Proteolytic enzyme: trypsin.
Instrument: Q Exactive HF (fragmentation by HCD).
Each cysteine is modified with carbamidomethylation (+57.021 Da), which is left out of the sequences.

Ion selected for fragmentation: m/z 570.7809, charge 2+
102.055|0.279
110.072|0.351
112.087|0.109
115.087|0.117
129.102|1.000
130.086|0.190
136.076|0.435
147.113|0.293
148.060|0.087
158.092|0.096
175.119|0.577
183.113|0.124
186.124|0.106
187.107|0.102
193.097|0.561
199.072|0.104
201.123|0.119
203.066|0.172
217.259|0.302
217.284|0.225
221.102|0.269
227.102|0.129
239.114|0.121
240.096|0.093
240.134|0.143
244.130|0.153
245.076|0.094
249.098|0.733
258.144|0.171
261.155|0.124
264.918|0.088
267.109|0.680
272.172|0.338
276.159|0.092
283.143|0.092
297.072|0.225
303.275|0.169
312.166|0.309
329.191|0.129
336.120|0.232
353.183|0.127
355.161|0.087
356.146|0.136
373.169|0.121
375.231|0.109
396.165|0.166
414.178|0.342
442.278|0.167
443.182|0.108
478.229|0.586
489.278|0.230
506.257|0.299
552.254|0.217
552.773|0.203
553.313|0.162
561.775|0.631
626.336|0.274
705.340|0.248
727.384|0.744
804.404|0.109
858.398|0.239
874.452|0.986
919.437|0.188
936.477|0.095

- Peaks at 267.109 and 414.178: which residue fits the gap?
  It works out to 147.069, which fits phenylalanine (F) (residue mass 147.068).

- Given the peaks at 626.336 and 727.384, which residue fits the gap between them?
  With a residue mass of 101.048, threonine (T) matches the gap of 101.048.

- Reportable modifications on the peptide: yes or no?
  No, nothing to report.

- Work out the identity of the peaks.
  y1 +R 175.119, y3 +TV 375.231, y4 +N 489.278, y5 +H 626.336, y6 +T 727.384, y7 +F 874.452, y8(2+) +H 506.257, b2 +EH 267.109, b3 +F 414.178, y1-NH3 158.092, b2-H2O 249.098, b3-H2O 396.165, a1 102.055, a2 239.114, precursor-H2O(2+) 561.775, int. TV-H2O 183.113, int. TV 201.123, immonium H 110.072, immonium R-NH3 112.087

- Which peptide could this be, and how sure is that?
  EHFTHNTVR
Probability: 99%
Alternatives: none in contention

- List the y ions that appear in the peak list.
  y1, y3, y4, y5, y6, y7 and y8.